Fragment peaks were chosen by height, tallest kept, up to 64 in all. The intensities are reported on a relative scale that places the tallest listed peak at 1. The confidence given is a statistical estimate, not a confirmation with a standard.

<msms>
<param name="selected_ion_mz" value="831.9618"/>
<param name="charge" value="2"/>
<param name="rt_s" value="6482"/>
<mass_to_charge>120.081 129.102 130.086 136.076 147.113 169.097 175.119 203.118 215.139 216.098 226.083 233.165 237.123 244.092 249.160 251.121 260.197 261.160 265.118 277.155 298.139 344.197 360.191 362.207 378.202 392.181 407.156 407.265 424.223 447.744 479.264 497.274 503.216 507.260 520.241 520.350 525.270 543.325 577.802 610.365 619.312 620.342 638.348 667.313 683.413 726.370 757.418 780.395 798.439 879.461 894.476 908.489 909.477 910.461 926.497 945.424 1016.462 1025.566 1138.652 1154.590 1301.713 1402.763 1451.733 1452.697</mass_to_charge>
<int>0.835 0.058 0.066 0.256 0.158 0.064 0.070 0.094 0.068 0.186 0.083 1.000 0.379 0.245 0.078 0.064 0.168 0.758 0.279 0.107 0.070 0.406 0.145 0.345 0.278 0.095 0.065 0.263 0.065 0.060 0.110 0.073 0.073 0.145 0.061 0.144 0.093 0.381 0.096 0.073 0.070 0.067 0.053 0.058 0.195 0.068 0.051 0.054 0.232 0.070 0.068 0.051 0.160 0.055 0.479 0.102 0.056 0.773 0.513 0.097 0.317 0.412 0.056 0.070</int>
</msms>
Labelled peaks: 147.113: y1; 260.197: y2; 407.265: y3; 520.350: y4; 683.413: y5; 798.439: y6; 926.497: y7; 1025.566: y8; 1138.652: y9; 1301.713: y10; 1402.763: y11; 261.160: b2; 362.207: b3; 525.270: b4; 638.348: b5; 129.102: y1-H2O; 130.086: y1-NH3; 908.489: y7-H2O; 909.477: y7-NH3; 344.197: b3-H2O; 507.260: b4-H2O; 620.342: b5-H2O; 233.165: a2; 497.274: a4; 215.139: LT internal; 216.098: QD-CO internal; 237.123: TY-CO internal; 244.092: QD internal; 249.160: YL-CO internal; 265.118: TY internal; 277.155: YL internal; 360.191: LTY-H2O internal; 378.202: LTY internal; 392.181: DYL internal; 407.156: QDY internal; 424.223: YLF internal; 520.241: QDYL internal; 120.081: imm F; 136.076: imm Y
Top candidate: FLTYLVQDYLFLK, almost certain
PTMs: none | Formula: C84H123N15O20 | Error: +1.3 ppm | Explained intensity: 83% | Bonds covered: 11 of 12 | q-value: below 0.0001 | Precursor neutral mass: 1661.909 Da | Residues whose order the peaks leave open: F1-L2

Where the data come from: The sample was obtained from Paracoccus denitrificans SD1. Sample conditions: material: cells. The digestion used trypsin. Which instrument and fragmentation? Orbitrap Exploris 480 and HCD.